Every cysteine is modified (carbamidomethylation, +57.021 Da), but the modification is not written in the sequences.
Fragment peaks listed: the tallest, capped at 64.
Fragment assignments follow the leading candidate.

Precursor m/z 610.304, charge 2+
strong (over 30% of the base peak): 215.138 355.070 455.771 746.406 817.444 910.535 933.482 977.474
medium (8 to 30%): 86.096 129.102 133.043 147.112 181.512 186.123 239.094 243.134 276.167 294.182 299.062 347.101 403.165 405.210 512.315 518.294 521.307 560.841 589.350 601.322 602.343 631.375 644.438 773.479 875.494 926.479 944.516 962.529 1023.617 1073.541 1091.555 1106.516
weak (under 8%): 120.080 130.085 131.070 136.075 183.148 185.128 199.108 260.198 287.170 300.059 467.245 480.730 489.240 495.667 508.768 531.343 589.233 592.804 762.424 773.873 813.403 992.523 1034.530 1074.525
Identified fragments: imm. L/I at 86.096; imm. C(cam) at 133.043; a2 at 215.138; b2 at 243.134; y2 at 276.167; internal CAD at 347.101; b3 at 403.165; y3 at 405.210; y8-NH3++ at 480.730; y8++ at 489.240; y4 at 518.294; b5 at 589.233; y5 at 631.375; y6 at 746.406; y7 at 817.444; y8 at 977.474; y9 at 1106.516
Best match: LECADLLETR
ID confidence: firm, 99%
Elemental formula: C50H86N14O19S
Monoisotopic mass: 1218.5914 Da
Cleavages seen: 8 of 9
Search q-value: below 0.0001
Precursor neutral mass: 1218.593 Da
Order not fixed by the main ion series: T9-R10
Probable co-eluting peptide: KGTPWEGGLFK, 2+, precursor 610.33. Ions: y1 at 147.112; b2 at 186.123; b3 at 287.170; y2 at 294.182; y5 at 521.307; b9 at 926.479; y8 at 933.482; y9 at 1034.530; b10 at 1073.541; y10 at 1091.555

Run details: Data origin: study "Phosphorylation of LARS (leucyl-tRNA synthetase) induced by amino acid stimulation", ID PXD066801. Organism: Homo sapiens. Conditions of this sample: strain: HEK293T; material: cells; genotype: overexpression of FLAG-tagged LARS; extract: anti-FLAG affinity purification, in-gel digest of LARS band. Peptides were produced with trypsin as the protease. The spectra were recorded on Orbitrap Eclipse.